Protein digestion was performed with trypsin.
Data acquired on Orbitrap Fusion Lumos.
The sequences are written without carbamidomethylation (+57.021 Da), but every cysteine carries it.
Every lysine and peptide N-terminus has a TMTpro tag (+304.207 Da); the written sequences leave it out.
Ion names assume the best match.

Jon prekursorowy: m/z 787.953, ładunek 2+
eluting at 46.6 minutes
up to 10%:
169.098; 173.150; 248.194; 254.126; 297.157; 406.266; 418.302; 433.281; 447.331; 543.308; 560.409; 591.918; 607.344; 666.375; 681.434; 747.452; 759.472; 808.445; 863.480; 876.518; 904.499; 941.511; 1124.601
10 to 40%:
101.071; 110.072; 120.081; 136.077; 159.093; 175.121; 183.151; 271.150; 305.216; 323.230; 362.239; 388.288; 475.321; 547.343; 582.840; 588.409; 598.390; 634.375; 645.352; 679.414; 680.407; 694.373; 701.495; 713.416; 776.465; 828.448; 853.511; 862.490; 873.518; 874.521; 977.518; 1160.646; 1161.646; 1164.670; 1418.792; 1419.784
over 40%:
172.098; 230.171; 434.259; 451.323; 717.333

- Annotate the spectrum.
    451.323 y1 +K
  598.390 y2 +F
  713.416 y3 +D
  828.448 y4 +D
  434.259 b1 +E
  547.343 b2 +L
  634.375 b3 +S
  747.452 b4 +L
  862.490 b5 +D
  977.518 b6 +D
  1124.601 b7 +F
  406.266 a1
  120.081 F immonium
  305.216 tag ion

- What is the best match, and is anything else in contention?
  ELSLDDFK 99%

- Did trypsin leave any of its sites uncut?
  No missed cleavages.

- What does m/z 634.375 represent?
  The peak at m/z 634.375 belongs to b3, i.e. the first 3 residues (ELS), charge 1+.

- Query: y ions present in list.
  y1, y2, y3 and y4.

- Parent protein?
  Thioredoxin-dependent peroxide reductase, mitochondrial (Prdx3, P20108), residues 85 to 92 (other genes whose proteins hold it: 1).